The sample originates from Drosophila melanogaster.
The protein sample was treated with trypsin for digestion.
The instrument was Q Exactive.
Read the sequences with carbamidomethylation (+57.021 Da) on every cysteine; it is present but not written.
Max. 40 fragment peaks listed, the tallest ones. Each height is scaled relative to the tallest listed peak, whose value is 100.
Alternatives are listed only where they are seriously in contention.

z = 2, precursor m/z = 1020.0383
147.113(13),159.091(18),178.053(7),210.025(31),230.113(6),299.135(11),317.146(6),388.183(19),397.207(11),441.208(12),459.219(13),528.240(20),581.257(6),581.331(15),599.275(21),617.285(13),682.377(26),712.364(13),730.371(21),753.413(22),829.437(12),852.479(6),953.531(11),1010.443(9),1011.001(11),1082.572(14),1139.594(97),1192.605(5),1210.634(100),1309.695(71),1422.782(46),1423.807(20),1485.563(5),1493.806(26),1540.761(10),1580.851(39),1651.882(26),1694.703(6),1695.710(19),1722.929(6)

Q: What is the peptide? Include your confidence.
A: STQAASALVAGETVATGTYLK (prob. 0.99)

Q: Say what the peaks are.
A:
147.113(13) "y1",159.091(18) "?",178.053(7) "?",210.025(31) "?",230.113(6) "internal TQ",299.135(11) "b3-H2O",317.146(6) "b3",388.183(19) "b4",397.207(11) "?",441.208(12) "b5-H2O",459.219(13) "b5",528.240(20) "b6-H2O",581.257(6) "?",581.331(15) "y5",599.275(21) "b7-H2O",617.285(13) "b7",682.377(26) "y6",712.364(13) "b8-H2O",730.371(21) "b8",753.413(22) "y7",829.437(12) "b9",852.479(6) "y8",953.531(11) "y9",1010.443(9) "?",1011.001(11) "?",1082.572(14) "y10",1139.594(97) "y11",1192.605(5) "y12-H2O",1210.634(100) "y12",1309.695(71) "y13",1422.782(46) "y14",1423.807(20) "?",1485.563(5) "?",1493.806(26) "y15",1540.761(10) "?",1580.851(39) "y16",1651.882(26) "y17",1694.703(6) "?",1695.710(19) "?",1722.929(6) "y18"